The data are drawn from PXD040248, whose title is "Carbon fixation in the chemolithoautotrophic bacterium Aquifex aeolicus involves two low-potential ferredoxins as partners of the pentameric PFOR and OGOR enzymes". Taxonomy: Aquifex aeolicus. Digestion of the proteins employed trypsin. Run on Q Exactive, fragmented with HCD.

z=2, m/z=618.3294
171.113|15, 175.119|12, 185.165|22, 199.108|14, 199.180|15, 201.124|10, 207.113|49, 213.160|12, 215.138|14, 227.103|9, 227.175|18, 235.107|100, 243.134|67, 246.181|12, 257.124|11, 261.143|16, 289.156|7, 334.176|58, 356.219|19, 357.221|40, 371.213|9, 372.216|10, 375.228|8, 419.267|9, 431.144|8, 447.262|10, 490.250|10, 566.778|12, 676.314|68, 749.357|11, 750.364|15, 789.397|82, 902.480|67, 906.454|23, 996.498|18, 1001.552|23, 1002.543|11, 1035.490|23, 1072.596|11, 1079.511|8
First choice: YAVIIGEDEVK
Match probability: 99%
Formula: C56H90N12O19
Calculated monoisotopic mass: 1234.6445 Da
Precursor mass error: -0.2 ppm
Bond coverage: 7 of 10
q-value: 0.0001
Organism: Aquifex aeolicus
Order not shown by the fragments: G6-E7, D8-E9, V10-K11
Matched peaks:
171.113|15 = int(AV), 175.119|12 = none, 185.165|22 = int(VI-28), 199.108|14 = none, 199.180|15 = int(II-28), 201.124|10 = none, 207.113|49 = a(2), 213.160|12 = int(VI), 215.138|14 = none, 227.103|9 = none, 227.175|18 = int(II), 235.107|100 = b(2), 243.134|67 = none, 246.181|12 = y(2), 257.124|11 = none, 261.143|16 = none, 289.156|7 = none, 334.176|58 = b(3), 356.219|19 = none, 357.221|40 = none, 371.213|9 = none, 372.216|10 = none, 375.228|8 = none, 419.267|9 = a(4), 431.144|8 = int(GEDE), 447.262|10 = b(4), 490.250|10 = y(4), 566.778|12 = none, 676.314|68 = y(6), 749.357|11 = none, 750.364|15 = none, 789.397|82 = y(7), 902.480|67 = y(8), 906.454|23 = none, 996.498|18 = none, 1001.552|23 = y(9), 1002.543|11 = none, 1035.490|23 = none, 1072.596|11 = y(10), 1079.511|8 = none